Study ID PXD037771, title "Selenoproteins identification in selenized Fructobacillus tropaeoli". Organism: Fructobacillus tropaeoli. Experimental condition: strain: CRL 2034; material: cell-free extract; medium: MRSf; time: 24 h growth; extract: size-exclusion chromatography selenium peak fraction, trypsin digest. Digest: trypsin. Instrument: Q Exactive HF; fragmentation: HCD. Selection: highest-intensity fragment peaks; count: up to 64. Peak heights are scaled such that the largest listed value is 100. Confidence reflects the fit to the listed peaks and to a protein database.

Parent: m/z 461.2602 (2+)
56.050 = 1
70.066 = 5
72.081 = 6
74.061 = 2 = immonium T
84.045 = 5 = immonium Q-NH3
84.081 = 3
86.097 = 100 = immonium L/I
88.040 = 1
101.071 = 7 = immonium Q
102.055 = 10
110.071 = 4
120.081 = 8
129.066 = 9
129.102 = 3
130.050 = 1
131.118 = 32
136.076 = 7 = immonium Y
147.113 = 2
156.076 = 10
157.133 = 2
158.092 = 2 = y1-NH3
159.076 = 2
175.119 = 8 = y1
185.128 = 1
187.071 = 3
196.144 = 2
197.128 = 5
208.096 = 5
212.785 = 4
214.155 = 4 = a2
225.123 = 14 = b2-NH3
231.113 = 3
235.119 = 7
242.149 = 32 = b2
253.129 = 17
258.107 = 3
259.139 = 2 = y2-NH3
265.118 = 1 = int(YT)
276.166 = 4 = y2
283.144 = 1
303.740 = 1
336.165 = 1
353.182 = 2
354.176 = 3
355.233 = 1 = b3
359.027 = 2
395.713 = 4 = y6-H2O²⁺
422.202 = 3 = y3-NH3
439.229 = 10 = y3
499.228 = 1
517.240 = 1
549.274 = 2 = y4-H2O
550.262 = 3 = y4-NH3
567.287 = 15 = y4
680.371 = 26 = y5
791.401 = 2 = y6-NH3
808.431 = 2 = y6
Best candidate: LQIQYTR (secure)
Modified residues: none
Chemical formula: C41H68N12O12
Share of listed intensity explained: 61%
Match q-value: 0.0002
From protein: Protein translocase subunit SecY (secY, A0A3F3HGM8)
Protein positions: 243-249
Protein's organism: Fructobacillus tropaeoli
Observed mass: 920.506 Da